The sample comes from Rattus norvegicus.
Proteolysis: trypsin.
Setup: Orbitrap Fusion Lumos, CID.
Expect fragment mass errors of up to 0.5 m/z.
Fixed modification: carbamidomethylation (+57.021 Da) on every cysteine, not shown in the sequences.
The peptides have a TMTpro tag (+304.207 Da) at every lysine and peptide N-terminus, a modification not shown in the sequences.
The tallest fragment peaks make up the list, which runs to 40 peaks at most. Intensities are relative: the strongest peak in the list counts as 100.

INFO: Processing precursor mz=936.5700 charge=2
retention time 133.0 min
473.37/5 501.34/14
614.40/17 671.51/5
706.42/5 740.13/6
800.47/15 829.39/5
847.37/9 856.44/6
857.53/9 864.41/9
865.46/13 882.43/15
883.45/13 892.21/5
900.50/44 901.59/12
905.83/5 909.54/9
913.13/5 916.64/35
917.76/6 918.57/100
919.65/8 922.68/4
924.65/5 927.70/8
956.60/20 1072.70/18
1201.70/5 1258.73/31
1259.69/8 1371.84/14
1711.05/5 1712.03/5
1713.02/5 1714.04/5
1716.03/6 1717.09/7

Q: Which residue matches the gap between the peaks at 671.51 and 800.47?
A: Observed difference: 128.96. Matching residue: glutamate (E). Residue mass: 129.04.

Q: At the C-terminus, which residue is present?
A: Residue: arginine (R).

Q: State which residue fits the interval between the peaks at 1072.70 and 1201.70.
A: A residue mass of 129.04, that of glutamate (E), matches the observed gap of 129.00.

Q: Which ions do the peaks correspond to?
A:
706.42 y6
916.64 y8
1072.70 y10
1201.70 y11
1258.73 y12
1371.84 y13
501.34 b2
614.40 b3
671.51 b4
800.47 b5
857.53 b6
956.60 b7
473.37 a2
829.39 a6
927.70 precursor-H2O++
917.76 y8 isotope
1259.69 y12 isotope

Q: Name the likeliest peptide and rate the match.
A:
1. PVLGEGVPILASFLR (prob. 99%)

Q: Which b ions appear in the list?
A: b2, b3, b4, b5, b6 and b7.

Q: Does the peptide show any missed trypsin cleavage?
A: Missed sites: 0.

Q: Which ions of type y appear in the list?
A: y6, y8, y10, y11, y12 and y13.